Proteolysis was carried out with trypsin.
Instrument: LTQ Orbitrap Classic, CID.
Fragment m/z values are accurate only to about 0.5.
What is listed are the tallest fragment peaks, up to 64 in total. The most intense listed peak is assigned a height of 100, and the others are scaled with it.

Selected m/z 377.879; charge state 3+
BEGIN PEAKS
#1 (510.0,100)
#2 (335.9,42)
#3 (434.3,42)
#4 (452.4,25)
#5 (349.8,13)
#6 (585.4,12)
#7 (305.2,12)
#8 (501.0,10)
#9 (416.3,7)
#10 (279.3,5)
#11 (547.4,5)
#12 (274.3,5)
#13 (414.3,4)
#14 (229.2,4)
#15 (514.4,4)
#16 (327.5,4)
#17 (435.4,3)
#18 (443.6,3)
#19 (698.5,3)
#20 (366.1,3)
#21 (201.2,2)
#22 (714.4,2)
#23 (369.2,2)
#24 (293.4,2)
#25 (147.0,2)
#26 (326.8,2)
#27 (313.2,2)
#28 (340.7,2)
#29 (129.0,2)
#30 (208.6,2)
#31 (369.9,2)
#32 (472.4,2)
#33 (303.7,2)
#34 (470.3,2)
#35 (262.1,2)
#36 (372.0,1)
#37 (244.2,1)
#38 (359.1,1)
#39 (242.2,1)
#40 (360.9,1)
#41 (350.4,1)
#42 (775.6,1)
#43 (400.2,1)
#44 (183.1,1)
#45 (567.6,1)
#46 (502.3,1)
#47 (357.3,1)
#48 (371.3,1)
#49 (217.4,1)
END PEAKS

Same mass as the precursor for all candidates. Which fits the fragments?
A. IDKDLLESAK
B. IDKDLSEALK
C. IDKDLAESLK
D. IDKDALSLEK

It is A, IDKDLLESAK.

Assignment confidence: almost certain, 99%
Marked peaks:
| m/z | ion |
|---|---|
| 147.0 | y(1) |
| 229.2 | b(2) |
| 274.3 | y(5)(2+) |
| 293.4 | b(5)(2+) |
| 305.2 | y(3) |
| 349.8 | b(6)(2+) |
| 414.3 | b(7)(2+) |
| 416.3 | y(4)-H2O |
| 434.3 | y(4) |
| 435.4 | y(4) M+1 |
| 452.4 | y(8)(2+) |
| 501.0 | y(9)-H2O(2+) |
| 510.0 | y(9)(2+) |
| 547.4 | y(5) |
| 585.4 | b(5) |
| 698.5 | b(6) |